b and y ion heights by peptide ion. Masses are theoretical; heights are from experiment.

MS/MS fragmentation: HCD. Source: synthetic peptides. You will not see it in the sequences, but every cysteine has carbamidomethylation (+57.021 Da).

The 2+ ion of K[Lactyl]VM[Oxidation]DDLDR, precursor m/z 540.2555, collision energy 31
175.119 65.2 y(1)
290.146 9.2 y(2)
300.192 41.0 b(2)
390.663 0.8 y(6)²⁺
403.230 28.5 y(3)
440.197 10.3 y(7)²⁺
447.227 12.9 b(3)
518.257 24.8 y(4)
562.254 1.9 b(4)
633.284 44.4 y(5)
677.281 7.7 b(5)
780.319 100.0 y(6)
879.388 33.7 y(7)

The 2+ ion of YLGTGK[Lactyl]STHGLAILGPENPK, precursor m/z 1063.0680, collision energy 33
147.113 18.4 y(1)
244.166 100.0 y(2)
277.155 13.9 b(2)
334.176 6.1 b(3)
358.208 30.2 y(3)
487.251 4.9 y(4)
492.245 4.2 b(5)
584.304 27.6 y(5)
641.325 72.7 y(6)
754.409 43.2 y(7)
817.449 5.2 y(15)²⁺
845.960 8.1 y(16)²⁺
867.493 20.9 y(8)
896.484 9.0 y(17)²⁺
924.994 21.7 y(18)²⁺
938.531 24.7 y(9)
981.536 7.0 y(19)²⁺
1017.500 14.5 b(9)
1051.615 11.0 y(10)
1074.521 17.6 b(10)
1108.636 51.9 y(11)
1187.605 32.8 b(11)
1245.695 34.3 y(12)
1258.643 38.4 b(12)
1346.743 12.0 y(13)
1371.727 39.6 b(13)
1433.775 31.7 y(14)
1484.811 29.1 b(14)
1541.832 17.6 b(15)
1690.912 7.3 y(16)
1881.970 11.1 b(18)

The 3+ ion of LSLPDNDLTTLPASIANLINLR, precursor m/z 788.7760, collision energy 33
175.119 26.3 y(1)
201.123 20.7 b(2)
288.203 7.2 y(2)
314.207 5.0 b(3)
402.246 16.8 y(3)
515.330 28.7 y(4)
526.287 3.5 b(5)
591.354 14.4 y(11)²⁺
628.414 12.3 y(5)
742.457 44.8 y(6)
755.357 9.5 b(7)
805.485 4.8 y(15)²⁺
813.494 75.7 y(7)
868.441 5.4 b(8)
926.578 17.6 y(8)
1013.610 37.9 y(9)
1070.536 4.0 b(10)
1084.647 20.1 y(10)
1181.700 100.0 y(11)
1183.620 4.2 b(11)
1280.673 3.3 b(12)
1294.784 3.7 y(12)

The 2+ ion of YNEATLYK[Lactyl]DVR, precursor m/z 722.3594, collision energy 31
175.119 100.0 y(1)
274.187 54.7 y(2)
278.114 43.1 b(2)
376.701 6.9 y(5)²⁺
389.214 4.7 y(3)
407.156 17.7 b(3)
478.193 4.9 b(4)
579.241 4.1 b(5)
585.769 4.8 b(9)²⁺
589.330 12.3 y(4)
752.394 43.1 y(5)
865.478 44.1 y(6)
966.525 71.6 y(7)
1037.563 28.1 y(8)
1166.605 29.9 y(9)

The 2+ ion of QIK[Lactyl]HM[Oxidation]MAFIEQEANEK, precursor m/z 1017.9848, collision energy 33
147.113 99.9 y(1)
242.150 74.6 b(2)
276.155 63.7 y(2)
390.198 99.4 y(3)
461.235 100.0 y(4)
797.355 33.5 y(13)²⁺
847.379 54.6 y(7)
960.463 58.3 y(8)
1188.590 60.5 b(9)